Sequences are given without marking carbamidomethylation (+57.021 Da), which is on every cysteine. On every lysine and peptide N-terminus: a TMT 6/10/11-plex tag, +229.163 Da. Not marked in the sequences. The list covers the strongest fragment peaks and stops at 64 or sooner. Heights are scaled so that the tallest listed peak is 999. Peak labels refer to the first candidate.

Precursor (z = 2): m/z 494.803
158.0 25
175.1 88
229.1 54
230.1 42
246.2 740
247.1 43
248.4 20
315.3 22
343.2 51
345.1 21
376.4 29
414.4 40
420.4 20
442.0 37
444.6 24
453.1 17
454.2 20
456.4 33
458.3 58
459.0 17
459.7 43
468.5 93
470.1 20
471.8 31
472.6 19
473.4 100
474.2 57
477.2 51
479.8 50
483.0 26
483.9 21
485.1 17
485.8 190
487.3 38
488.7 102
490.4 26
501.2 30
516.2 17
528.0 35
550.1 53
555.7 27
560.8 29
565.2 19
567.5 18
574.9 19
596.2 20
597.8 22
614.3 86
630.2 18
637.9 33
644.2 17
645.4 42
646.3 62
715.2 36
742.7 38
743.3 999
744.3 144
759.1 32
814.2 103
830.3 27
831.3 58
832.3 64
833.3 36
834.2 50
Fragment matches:
* 175.1 = y1 +R
* 246.2 = y2 +A
* 646.3 = y6
* 343.2 = b1 +L
* 414.4 = b2 +A
* 501.2 = b3 +S
* 614.3 = b4 +I
* 743.3 = b5 +E
* 814.2 = b6 +A
* 158.0 = y1-NH3
* 229.1 = y2-NH3
* 473.4 = a3
* 485.8 = parent-H2O++
* 744.3 = b5 13C
Likeliest peptide: LASIEAR
Confidence: strong, 95%
Modifications: only the fixed ones | Calculated monoisotopic mass: 987.5916 Da | Matched intensity: 61% | Bond coverage: 6 of 6 | From protein: Roundabout homolog 1 (Robo1, O89026) | Residues: 1472-1478 | Measured neutral mass: 987.591 Da

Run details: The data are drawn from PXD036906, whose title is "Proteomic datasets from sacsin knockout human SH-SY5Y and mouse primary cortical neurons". The sample was sourced from Mus musculus. Digestion protease: trypsin. MS2 fragmentation method: CID. Fragment masses are of low resolution, good to about 0.5 m/z.